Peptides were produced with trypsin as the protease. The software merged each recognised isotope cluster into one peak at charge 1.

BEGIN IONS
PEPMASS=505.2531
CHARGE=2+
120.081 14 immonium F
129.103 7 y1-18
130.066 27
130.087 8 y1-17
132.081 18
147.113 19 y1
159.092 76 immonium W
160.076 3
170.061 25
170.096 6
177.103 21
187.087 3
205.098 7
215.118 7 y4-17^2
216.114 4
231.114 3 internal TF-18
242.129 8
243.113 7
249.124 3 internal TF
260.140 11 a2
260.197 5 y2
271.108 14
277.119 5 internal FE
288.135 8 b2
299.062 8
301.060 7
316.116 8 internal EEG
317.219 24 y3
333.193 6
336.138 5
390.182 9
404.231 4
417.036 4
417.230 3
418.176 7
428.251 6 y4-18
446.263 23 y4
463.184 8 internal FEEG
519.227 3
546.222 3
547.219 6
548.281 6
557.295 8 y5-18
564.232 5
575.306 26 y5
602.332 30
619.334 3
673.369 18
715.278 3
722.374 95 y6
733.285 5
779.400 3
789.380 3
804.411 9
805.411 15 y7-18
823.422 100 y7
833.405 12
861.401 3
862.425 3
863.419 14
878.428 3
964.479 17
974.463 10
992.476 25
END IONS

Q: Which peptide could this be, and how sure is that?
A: WTFEEGIK
ID confidence: very high, 99%
Next best: none